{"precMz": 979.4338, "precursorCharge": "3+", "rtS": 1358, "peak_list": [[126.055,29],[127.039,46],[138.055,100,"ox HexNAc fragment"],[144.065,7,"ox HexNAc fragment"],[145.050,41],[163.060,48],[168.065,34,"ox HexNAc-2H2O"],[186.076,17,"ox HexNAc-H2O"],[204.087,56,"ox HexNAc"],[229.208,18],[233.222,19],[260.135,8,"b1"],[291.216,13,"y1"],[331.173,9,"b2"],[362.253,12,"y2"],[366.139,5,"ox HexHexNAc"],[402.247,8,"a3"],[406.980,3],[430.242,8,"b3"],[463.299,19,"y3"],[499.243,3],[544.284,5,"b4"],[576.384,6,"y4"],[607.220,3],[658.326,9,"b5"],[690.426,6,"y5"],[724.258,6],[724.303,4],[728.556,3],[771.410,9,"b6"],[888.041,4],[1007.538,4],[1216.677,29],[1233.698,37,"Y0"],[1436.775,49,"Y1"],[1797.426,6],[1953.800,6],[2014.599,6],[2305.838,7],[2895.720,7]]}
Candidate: [iTRAQ4plex]-DAVNN[Glycan:HexNAc2Hex8]ITAK[iTRAQ4plex]
Assignment confidence: 90%
Monoisotopic mass: 2935.2782 Da | Cleavages seen: 8 of 8 | From protein: Voltage-dependent calcium channel subunit alpha-2/delta-1 (Cacna2d1, O08532) | Protein's organism: Mus musculus | Order not fixed by the main ion series: none

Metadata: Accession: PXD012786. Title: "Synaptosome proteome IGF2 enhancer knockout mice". The origin of the sample is Mus musculus. Conditions of this sample: strain: 129S1 background; material: striatal synaptosomes; itraq channels: wild type and Igf2 enhancer knockout striatum pools. For digestion, trypsin was used. Measurements were performed with Q Exactive as the instrument.